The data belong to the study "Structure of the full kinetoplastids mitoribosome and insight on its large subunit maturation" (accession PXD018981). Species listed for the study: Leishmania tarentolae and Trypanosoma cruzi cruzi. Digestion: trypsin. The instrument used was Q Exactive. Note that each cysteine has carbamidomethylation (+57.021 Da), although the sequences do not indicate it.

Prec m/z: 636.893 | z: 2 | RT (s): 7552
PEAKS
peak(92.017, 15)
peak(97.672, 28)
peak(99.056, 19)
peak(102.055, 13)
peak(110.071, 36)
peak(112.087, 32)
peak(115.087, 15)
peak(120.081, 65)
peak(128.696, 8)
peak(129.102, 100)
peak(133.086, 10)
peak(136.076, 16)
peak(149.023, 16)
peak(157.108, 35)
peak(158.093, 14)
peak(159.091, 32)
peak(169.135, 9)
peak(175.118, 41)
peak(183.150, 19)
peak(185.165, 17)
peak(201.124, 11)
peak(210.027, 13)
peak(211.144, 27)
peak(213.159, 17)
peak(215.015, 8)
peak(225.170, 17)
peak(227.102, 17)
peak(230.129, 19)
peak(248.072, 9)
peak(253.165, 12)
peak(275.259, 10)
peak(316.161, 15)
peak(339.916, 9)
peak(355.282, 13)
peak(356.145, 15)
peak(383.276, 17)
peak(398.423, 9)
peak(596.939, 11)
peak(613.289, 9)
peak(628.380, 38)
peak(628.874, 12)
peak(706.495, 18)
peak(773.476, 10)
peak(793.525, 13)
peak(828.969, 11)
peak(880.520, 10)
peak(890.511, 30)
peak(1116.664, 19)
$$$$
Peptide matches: {"RLLPLLSFTGR": "near certain, 99%"}
Modified residues: none; Matched intensity: 38%; Bond coverage: 5 of 10; Source protein: Uncharacterized protein (LtaPh_3408100, A0A640KRK2); Location: 22-32; Protein's organism: Leishmania tarentolae; Order taken from the database: P4-L6, F8-G10
Explained peaks:
112.087  imm R-NH3
120.081  imm F
157.108  y(1)-H2O
158.093  y(1)-NH3
175.118  y(1)
253.165  b(2)-NH3
316.161  y(3)-NH3
355.282  a(3)
383.276  b(3)
628.380  parent-NH3^2+
706.495  b(6)
793.525  b(7)
890.511  y(8)
1116.664  y(10)